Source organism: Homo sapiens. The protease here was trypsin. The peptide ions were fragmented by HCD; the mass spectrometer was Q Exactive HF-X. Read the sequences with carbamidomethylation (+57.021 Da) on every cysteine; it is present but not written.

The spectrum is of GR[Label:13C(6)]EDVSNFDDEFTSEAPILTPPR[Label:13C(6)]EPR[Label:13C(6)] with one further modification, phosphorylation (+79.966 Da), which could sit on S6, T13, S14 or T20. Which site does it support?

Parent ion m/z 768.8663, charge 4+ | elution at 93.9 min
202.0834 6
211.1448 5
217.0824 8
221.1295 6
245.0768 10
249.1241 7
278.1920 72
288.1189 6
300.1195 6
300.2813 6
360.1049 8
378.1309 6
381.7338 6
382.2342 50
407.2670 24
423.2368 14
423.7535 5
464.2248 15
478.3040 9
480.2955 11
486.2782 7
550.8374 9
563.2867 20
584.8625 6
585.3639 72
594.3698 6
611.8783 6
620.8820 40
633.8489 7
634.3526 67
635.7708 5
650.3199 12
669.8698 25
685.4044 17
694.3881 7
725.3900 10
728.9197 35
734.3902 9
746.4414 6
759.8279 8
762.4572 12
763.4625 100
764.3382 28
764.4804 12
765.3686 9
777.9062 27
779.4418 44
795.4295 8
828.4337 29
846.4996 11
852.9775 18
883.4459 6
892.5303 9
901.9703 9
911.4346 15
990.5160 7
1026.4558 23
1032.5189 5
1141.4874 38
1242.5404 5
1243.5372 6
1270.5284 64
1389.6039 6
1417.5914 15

The site is T20: GR[Label:13C(6)]EDVSNFDDEFTSEAPILT[Phospho]PPR[Label:13C(6)]EPR[Label:13C(6)]. What is seen for y10^3+ at 423.2368, y10^2+ at 634.3526 and y11^2+ at 669.8698 fits T20 and does not fit S14. Fits T20, not T13: y10^2+ at 634.3526, y11^2+ at 669.8698 and y13^2+ at 777.9062. Modification at T20 explains y10^2+ at 634.3526, b10 at 1141.4874 and b11 at 1270.5284; modification at S6 does not.

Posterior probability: 99%
Fragment matches: 278.1920 y2; 763.4625 y6; 382.2342 y6^2+; 634.3526 y10^2+; 423.2368 y10^3+; 669.8698 y11^2+; 734.3902 y12^2+; 777.9062 y13^2+; 828.4337 y14^2+; 901.9703 y15^2+; 464.2248 b4; 563.2867 b5; 650.3199 b6; 911.4346 b8; 1026.4558 b9; 1141.4874 b10; 1270.5284 b11; 635.7708 b11^2+; 1417.5914 b12; 759.8279 b13^2+; 746.4414 y6-NH3; 846.4996 y7-H3PO4; 423.7535 y7-H3PO4^2+; 480.2955 y8-H3PO4^2+; 585.3639 y10-H3PO4^2+; 620.8820 y11-H3PO4^2+; 685.4044 y12-H3PO4^2+; 725.3900 y12-H2O^2+; 728.9197 y13-H3PO4^2+; 779.4418 y14-H3PO4^2+; 852.9775 y15-H3PO4^2+; 1032.5189 y18-H3PO4^2+; 1243.5372 b22-H2O^2+; 1389.6039 b24-NH3^2+; 1242.5404 a11; 202.0834 int(SN); 211.1448 int(PI); 217.0824 int(SE); 221.1295 int(FT-CO); 245.0768 int(ED); 249.1241 int(FT); 288.1189 int(SEA); 360.1049 int(DDE); 378.1309 int(FDD); 486.2782 int(PPR[Label:13C(6)]E)